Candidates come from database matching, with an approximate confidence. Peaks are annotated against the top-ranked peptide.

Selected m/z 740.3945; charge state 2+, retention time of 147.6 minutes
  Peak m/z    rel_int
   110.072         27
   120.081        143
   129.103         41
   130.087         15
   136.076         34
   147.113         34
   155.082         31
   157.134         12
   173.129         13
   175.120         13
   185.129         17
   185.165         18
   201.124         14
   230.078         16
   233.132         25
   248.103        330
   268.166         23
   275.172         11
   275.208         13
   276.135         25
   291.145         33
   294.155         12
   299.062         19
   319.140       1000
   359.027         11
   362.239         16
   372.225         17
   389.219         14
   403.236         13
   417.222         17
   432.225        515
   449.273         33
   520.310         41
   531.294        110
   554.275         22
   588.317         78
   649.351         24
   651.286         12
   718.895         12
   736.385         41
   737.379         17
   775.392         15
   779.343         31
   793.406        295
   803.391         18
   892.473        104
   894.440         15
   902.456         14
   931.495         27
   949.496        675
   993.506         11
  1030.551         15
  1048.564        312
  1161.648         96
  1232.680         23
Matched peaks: y1 147.113, y2 275.208, y3 362.239, y4 449.273, y5 520.310, y6 649.351, y7 736.385, y8 793.406, y9 892.473, y10 949.496, y11 1048.564, y12 1161.648, y13 1232.680, b2 248.103, b3 319.140, b4 432.225, b5 531.294, b6 588.317, y1-H2O 129.103, y1-NH3 130.087, y8-H2O 775.392, y11-H2O 1030.551, a3 291.145, int. AL-CO 157.134, int. AL 185.129, immonium F 120.081
Interpretation: (carb)-GFALVGVGSEASSKK
Probability: 99%
Molecular formula: C64H106N18O22
Theoretical neutral mass: 1478.7729 Da
Error: +1.0 ppm
Bonds covered: 13 of 14
Protein match: Cleavage and polyadenylation specificity factor subunit 6 (CPSF6, Q16630)
Protein positions: 125-139
Order taken from the database: G1-F2

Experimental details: In terms of species, the sample is from Homo sapiens. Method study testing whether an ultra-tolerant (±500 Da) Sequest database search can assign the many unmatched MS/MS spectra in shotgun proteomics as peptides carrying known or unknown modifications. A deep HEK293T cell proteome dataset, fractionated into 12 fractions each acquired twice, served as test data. Recorded for this sample: strain: HEK293T; material: cells; method: Q Exactive, data-dependent MS/MS. Digestion was done with trypsin. Method used for fragmentation: HCD.